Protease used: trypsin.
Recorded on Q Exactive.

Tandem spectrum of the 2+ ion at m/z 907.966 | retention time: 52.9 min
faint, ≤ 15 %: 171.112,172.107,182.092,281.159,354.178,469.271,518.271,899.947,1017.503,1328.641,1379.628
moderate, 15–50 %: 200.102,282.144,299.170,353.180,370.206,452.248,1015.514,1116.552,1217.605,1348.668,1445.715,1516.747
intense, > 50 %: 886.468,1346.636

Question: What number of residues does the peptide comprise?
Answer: It has 18 residues.

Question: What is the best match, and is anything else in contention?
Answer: QAVAVETTEPATVNTAGR - 99%

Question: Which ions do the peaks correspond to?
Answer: 518.271 (y5+), 886.468 (y9+), 1015.514 (y10+), 1116.552 (y11+), 1217.605 (y12+), 1346.636 (y13+), 1445.715 (y14+), 1516.747 (y15+), 200.102 (b2+), 299.170 (b3+), 370.206 (b4+), 469.271 (b5+), 1328.641 (y13-H2O+), 182.092 (b2-H2O+), 281.159 (b3-H2O+), 282.144 (b3-NH3+), 353.180 (b4-NH3+), 452.248 (b5-NH3+), 172.107 (a2+), 171.112 (internal AV)

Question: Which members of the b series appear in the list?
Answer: b2, b3, b4 and b5.

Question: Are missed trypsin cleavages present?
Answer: The peptide contains none.